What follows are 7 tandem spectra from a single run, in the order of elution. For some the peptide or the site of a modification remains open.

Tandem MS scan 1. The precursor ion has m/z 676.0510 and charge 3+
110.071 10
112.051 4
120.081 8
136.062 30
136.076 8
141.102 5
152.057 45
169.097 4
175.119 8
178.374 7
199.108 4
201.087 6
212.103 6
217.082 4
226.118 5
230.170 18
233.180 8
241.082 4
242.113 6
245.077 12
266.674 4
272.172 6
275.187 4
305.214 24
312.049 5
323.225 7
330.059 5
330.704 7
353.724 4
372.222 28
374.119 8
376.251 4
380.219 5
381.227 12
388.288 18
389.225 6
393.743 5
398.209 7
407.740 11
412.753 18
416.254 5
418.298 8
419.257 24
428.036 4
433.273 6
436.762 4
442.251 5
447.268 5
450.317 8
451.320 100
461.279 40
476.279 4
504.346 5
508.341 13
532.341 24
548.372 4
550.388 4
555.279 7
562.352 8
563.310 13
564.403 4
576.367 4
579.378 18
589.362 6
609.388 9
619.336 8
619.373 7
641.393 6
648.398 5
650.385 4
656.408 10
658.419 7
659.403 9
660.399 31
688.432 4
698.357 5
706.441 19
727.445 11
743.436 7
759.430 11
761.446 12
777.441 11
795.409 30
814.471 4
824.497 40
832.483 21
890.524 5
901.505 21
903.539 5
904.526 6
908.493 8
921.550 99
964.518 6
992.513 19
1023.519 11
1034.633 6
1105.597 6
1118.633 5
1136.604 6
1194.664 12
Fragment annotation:
| m/z | ion |
|---|---|
| 175.119 | y1 |
| 272.172 | y2 |
| 656.408 | y6 |
| 727.445 | y7 |
| 824.497 | y8 |
| 412.753 | y8 2+ |
| 921.550 | y9 |
| 461.279 | y9 2+ |
| 1034.633 | y10 |
| 1194.664 | y11 |
| 419.257 | b1 |
| 532.341 | b2 |
| 660.399 | b3 |
| 761.446 | b4 |
| 832.483 | b5 |
| 992.513 | b6 |
| 1105.597 | b7 |
| 903.539 | y9-H2O |
| 904.526 | y9-NH3 |
| 743.436 | b4-H2O |
| 814.471 | b5-H2O |
| 504.346 | a2 |
| 964.518 | a6 |
| 226.118 | PAG internal |
| 305.214 | whole tag |
Candidate peptides:
- [TMTpro]-NIQTAC[Carbamidomethyl]LPPAGTILPR	0.99
Mods: a TMTpro tag on the N-terminus and carbamidomethylation on C6; Elemental formula: C83[13C]7H153N23[15N]2O25S

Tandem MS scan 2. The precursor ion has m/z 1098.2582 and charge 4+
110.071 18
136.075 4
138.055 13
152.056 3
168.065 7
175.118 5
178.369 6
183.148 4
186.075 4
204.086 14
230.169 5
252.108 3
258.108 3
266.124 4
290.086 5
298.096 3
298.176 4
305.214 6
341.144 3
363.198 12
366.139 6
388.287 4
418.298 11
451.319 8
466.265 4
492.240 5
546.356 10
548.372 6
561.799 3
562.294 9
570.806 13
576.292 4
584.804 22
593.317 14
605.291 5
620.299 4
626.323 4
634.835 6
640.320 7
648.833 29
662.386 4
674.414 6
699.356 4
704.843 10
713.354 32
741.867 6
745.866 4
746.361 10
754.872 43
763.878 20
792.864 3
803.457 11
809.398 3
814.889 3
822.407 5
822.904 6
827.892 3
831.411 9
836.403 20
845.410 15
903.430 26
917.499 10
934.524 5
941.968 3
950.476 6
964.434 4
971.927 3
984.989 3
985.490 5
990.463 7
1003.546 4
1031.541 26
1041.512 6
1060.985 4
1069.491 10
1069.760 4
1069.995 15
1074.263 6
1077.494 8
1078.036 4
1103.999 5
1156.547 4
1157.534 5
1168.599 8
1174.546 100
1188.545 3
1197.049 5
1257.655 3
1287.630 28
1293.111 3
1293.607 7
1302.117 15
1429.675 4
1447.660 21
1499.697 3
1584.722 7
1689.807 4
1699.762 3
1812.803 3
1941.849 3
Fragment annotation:
| m/z | ion |
|---|---|
| 175.118 | y1 |
| 363.198 | y3 |
| 492.240 | y4 |
| 620.299 | y5 |
| 903.430 | y7 |
| 990.463 | y8 |
| 1077.494 | y9 |
| 1174.546 | y10 |
| 1287.630 | y11 |
| 1447.660 | y12 |
| 1584.722 | y13 |
| 792.864 | y13 2+ |
| 1812.803 | y15 |
| 1941.849 | y16 |
| 1069.491 | y18 2+ |
| 418.298 | b1 |
| 546.356 | b2 |
| 674.414 | b3 |
| 803.457 | b4 |
| 917.499 | b5 |
| 1031.541 | b6 |
| 1168.599 | b7 |
| 584.804 | b7 2+ |
| 648.833 | b8 2+ |
| 713.354 | b9 2+ |
| 763.878 | b10 2+ |
| 1689.807 | b11 |
| 845.410 | b11 2+ |
| 950.476 | b13 2+ |
| 1103.999 | y19-H3PO4 2+ |
| 1197.049 | y21-H3PO4 2+ |
| 1302.117 | y23-H3PO4 2+ |
| 576.292 | b7-NH3 2+ |
| 640.320 | b8-NH3 2+ |
| 704.843 | b9-NH3 2+ |
| 754.872 | b10-H2O 2+ |
| 836.403 | b11-H2O 2+ |
| 941.968 | b13-NH3 2+ |
| 984.989 | b14-H2O 2+ |
| 985.490 | b14-NH3 2+ |
| 1078.036 | b16-H3PO4 2+ |
| 1003.546 | a6 |
| 252.108 | NH internal |
| 258.108 | QE internal |
| 266.124 | HQ internal |
| 298.096 | HC[Carbamidomethyl] internal |
| 298.176 | PLS internal |
| 110.071 | imm. H |
| 136.075 | imm. Y |
| 305.214 | whole tag |
| 1069.995 | y18 2+ isotope |
Candidate peptides:
- [TMTpro]-LQQENNHQETYPLSVS[Phospho]PVENNHC[Carbamidomethyl]LPSSPWQESTR	0.90
- [TMTpro]-LQQENNHQETYPLS[Phospho]VSPVENNHC[Carbamidomethyl]LPSSPWQESTR	0.10
The doubt is over which residue is modified.
Mods: a TMTpro tag on the N-terminus, phosphorylation on S16 and carbamidomethylation on C23; Elemental formula: C178[13C]7H283N52[15N]2O66PS

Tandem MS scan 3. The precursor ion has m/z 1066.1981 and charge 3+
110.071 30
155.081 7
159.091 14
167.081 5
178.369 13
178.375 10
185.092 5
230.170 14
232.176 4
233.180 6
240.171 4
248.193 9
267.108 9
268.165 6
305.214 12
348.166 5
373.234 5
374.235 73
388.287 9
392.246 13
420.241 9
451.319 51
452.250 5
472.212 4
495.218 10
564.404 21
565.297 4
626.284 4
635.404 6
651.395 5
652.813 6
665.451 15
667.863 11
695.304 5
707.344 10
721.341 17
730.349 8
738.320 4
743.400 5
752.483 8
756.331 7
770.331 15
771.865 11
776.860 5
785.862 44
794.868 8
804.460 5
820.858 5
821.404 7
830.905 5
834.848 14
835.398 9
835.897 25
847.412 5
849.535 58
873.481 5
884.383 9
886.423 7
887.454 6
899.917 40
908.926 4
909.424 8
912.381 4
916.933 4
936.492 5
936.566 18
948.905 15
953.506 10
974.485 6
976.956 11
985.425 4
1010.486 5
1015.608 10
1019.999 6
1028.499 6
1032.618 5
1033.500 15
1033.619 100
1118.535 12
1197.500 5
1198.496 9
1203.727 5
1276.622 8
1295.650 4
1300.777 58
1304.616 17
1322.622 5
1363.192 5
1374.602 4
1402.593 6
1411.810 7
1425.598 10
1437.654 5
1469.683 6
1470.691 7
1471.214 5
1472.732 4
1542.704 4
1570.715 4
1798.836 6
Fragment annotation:
| m/z | ion |
|---|---|
| 451.319 | y1 |
| 564.404 | y2 |
| 665.451 | y3 |
| 752.483 | y4 |
| 849.535 | y5 |
| 936.566 | y6 |
| 1033.619 | y7 |
| 1203.727 | y9 |
| 1300.777 | y10 |
| 1363.192 | y24 2+ |
| 472.212 | b1 |
| 626.284 | b3 |
| 985.425 | b7 |
| 1402.593 | b11 |
| 834.848 | b13 2+ |
| 884.383 | b14 2+ |
| 948.905 | b15 2+ |
| 1015.608 | y7-H2O |
| 1411.810 | y11-H2O |
| 695.304 | b4-H2O |
| 887.454 | b7-H3PO4 |
| 974.485 | b8-H3PO4 |
| 1118.535 | b10-H3PO4 |
| 1198.496 | b10-H2O |
| 1304.616 | b11-H3PO4 |
| 721.341 | b12-H3PO4 2+ |
| 1570.715 | b13-H3PO4 |
| 785.862 | b13-H3PO4 2+ |
| 835.398 | b14-H3PO4 2+ |
| 1798.836 | b15-H3PO4 |
| 899.917 | b15-H3PO4 2+ |
| 976.956 | b17-H3PO4 2+ |
| 1033.500 | b18-H3PO4 2+ |
| 1374.602 | a11 |
| 155.081 | PG internal |
| 167.081 | PS-H2O internal |
| 185.092 | PS internal |
| 267.108 | HE internal |
| 268.165 | PGL internal |
| 452.250 | PGLPS internal |
| 495.218 | HEVE internal |
| 110.071 | imm. H |
| 159.091 | imm. W |
| 305.214 | whole tag |
Candidate peptides:
- [TMTpro]-S[Phospho]PGSGSQSSGWHEVEPGLPSPSTLK[TMTpro]	0.98
Mods: a TMTpro tag on the N-terminus, phosphorylation on S1 and a TMTpro tag on K25; Elemental formula: C124[13C]14H217N32[15N]4O48P

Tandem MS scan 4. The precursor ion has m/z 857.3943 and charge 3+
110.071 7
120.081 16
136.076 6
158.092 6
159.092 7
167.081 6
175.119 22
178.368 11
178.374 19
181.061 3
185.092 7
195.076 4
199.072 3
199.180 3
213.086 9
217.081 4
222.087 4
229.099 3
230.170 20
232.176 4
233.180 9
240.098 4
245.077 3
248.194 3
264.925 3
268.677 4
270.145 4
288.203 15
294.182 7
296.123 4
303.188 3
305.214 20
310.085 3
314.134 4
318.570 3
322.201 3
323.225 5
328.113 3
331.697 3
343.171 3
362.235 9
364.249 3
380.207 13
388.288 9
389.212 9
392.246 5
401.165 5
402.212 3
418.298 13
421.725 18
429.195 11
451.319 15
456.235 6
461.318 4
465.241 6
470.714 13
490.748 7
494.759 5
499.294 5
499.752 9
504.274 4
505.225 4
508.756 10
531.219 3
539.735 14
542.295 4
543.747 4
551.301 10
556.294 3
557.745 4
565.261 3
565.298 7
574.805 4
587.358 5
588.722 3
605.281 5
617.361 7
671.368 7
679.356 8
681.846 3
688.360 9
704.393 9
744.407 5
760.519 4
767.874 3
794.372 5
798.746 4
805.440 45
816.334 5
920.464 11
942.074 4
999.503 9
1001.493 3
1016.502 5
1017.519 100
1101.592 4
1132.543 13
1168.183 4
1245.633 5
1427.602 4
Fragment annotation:
| m/z | ion |
|---|---|
| 175.119 | y1 |
| 288.203 | y2 |
| 504.274 | y4 |
| 617.361 | y5 |
| 704.393 | y6 |
| 805.440 | y7 |
| 920.464 | y8 |
| 1017.519 | y9 |
| 1132.543 | y10 |
| 1245.633 | y11 |
| 461.318 | b1 |
| 343.171 | b3 2+ |
| 429.195 | b5 2+ |
| 158.092 | y1-NH3 |
| 999.503 | y9-H2O |
| 587.358 | b3-H3PO4 |
| 294.182 | b3-H3PO4 2+ |
| 380.207 | b5-H3PO4 2+ |
| 470.714 | b6-H3PO4 2+ |
| 557.745 | b8-H3PO4 2+ |
| 296.123 | PDT-H2O internal |
| 314.134 | PDT internal |
| 328.113 | DPD internal |
| 401.165 | PDTS internal |
| 305.214 | whole tag |
Candidate peptides:
- [TMTpro]-RGS[Phospho]GDT[Phospho]SSLIDPDTSLSELR	0.85
- [TMTpro]-RGS[Phospho]GDTSS[Phospho]LIDPDTSLSELR	0.10
- [TMTpro]-RGS[Phospho]GDTS[Phospho]SLIDPDTSLSELR	0.05
The doubt is over which residue is modified.
Mods: a TMTpro tag on the N-terminus, phosphorylation on S3 and phosphorylation on T6; Elemental formula: C93[13C]7H171N27[15N]2O45P2

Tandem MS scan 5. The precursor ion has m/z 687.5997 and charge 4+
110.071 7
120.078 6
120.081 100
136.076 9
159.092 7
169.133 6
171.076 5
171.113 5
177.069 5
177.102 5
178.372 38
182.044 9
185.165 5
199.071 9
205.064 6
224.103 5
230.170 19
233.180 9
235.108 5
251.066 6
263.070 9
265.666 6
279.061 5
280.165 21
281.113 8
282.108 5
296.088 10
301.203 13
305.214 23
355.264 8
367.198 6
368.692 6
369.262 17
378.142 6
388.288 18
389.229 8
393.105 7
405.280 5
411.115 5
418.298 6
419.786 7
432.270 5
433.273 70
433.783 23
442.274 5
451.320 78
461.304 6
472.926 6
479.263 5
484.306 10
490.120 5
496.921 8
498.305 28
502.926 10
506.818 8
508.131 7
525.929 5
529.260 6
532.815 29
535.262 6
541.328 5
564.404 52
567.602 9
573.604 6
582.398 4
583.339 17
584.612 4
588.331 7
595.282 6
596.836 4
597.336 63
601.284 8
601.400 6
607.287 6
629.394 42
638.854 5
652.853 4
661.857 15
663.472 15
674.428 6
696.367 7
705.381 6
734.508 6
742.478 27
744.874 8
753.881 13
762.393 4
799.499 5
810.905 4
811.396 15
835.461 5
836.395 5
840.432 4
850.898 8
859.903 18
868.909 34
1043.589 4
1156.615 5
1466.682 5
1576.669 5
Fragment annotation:
| m/z | ion |
|---|---|
| 451.320 | y1 |
| 564.404 | y2 |
| 663.472 | y3 |
| 734.508 | y4 |
| 433.273 | b1 |
| 629.394 | b3 |
| 742.478 | b4 |
| 799.499 | b5 |
| 405.280 | a1 |
| 601.400 | a3 |
| 305.214 | whole tag |
Candidate peptides:
- [TMTpro]-QPVIGDQNSDS[Phospho]DEMLAVLK[TMTpro]	0.55
- [TMTpro]-QPVIGDQNS[Phospho]DSDEMLAVLK[TMTpro]	0.45
The doubt is over which residue is modified.

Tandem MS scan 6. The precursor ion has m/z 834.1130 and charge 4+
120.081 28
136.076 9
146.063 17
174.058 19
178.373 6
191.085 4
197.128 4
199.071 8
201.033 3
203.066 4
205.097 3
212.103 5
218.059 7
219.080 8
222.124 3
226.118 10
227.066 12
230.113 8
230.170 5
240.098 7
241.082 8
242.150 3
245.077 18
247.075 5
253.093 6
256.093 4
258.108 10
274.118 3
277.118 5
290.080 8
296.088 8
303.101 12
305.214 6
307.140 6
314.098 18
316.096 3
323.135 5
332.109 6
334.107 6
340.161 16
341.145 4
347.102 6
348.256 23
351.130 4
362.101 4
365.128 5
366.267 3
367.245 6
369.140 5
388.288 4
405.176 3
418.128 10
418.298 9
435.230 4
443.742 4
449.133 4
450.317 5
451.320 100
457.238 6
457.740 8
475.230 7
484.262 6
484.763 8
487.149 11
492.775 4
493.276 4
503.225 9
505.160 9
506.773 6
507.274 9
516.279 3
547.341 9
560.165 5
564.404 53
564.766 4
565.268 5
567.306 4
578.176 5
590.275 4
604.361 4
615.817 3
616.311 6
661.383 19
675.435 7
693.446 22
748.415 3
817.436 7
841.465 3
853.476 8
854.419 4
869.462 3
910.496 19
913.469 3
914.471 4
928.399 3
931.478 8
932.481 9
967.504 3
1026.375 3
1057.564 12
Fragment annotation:
| m/z | ion |
|---|---|
| 451.320 | y1 |
| 564.404 | y2 |
| 693.446 | y3 |
| 853.476 | y4 |
| 910.496 | y5 |
| 1057.564 | y6 |
| 174.058 | b1 |
| 303.101 | b2 |
| 418.128 | b3 |
| 505.160 | b4 |
| 675.435 | y3-H2O |
| 487.149 | b4-H2O |
| 146.063 | a1 |
| 314.098 | EDS-H2O internal |
| 316.096 | DSM-H2O internal |
| 332.109 | EDS internal |
| 334.107 | DSM internal |
| 340.161 | PQN internal |
| 347.102 | GC[Carbamidomethyl]E internal |
| 362.101 | DMD internal |
| 365.128 | FGC[Carbamidomethyl] internal |
| 367.245 | PLR internal |
| 449.133 | DSMD internal |
| 503.225 | PQNY internal |
| 616.311 | PQNYL internal |
| 120.081 | imm. F |
| 136.076 | imm. Y |
| 305.214 | whole tag |
Candidate peptides:
- [Acetyl]-MEDSMDMDMS[Phospho]PLRPQNYLFGC[Carbamidomethyl]ELK[TMTpro]	0.85
- other	0.15
Mods: acetylation on the N-terminus, phosphorylation on S10, carbamidomethylation on C21 and a TMTpro tag on K24; Elemental formula: C132[13C]7H219N32[15N]2O48PS5

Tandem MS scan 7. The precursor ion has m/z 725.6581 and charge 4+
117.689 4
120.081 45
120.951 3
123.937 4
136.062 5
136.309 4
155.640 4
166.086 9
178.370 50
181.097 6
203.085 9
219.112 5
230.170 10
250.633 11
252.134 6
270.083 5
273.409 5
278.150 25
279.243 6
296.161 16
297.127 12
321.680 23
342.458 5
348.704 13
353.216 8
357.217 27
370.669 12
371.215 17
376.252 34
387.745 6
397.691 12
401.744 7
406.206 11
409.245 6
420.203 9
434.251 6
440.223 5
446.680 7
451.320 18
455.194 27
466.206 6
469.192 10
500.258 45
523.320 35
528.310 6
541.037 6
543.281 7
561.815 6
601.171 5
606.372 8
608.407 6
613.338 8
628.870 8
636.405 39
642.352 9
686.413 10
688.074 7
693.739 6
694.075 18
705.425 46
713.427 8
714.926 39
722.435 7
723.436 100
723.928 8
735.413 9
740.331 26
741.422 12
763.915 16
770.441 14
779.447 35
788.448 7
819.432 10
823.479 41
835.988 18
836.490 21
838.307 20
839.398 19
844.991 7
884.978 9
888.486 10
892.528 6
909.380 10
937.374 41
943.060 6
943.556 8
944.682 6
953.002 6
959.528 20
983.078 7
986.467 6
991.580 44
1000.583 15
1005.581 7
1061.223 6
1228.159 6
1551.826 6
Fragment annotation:
| m/z | ion |
|---|---|
| 500.258 | y6 |
| 250.633 | y6 2+ |
| 613.338 | y7 |
| 823.479 | y9 |
| 763.915 | y15 2+ |
| 884.978 | y17 2+ |
| 376.252 | b1 |
| 523.320 | b2 |
| 636.405 | b3 |
| 723.436 | b4 |
| 1005.581 | y11-H3PO4 |
| 543.281 | y11-H2O 2+ |
| 686.413 | y14-H3PO4 2+ |
| 714.926 | y15-H3PO4 2+ |
| 779.447 | y16-H3PO4 2+ |
| 819.432 | y16-H2O 2+ |
| 835.988 | y17-H3PO4 2+ |
| 892.528 | y18-H3PO4 2+ |
| 943.060 | y19-H3PO4 2+ |
| 991.580 | y20-H3PO4 2+ |
| 705.425 | b4-H2O |
| 1000.583 | b7-H2O |
| 608.407 | a3 |
| 278.150 | PPT-H2O internal |
| 296.161 | PPT internal |
| 409.245 | PPTL internal |
| 120.081 | imm. F |
| 836.490 | y17-H3PO4 2+ isotope |
| 943.556 | y19-H3PO4 2+ isotope |
Candidate peptides:
- [TMTpro]-AFLSPPTLLEGPLRLS[Phospho]PLLPGGGGR	0.99
Mods: a TMTpro tag on the N-terminus and phosphorylation on S16; Elemental formula: C124[13C]7H217N32[15N]2O37P

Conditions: The sample was prepared from Mus musculus. Sample conditions: material: pancreas tissue; extract: phosphopeptide enrichment (Fe-NTA). Cleaved with trypsin. Spectra were recorded on Orbitrap Fusion Lumos using HCD fragmentation.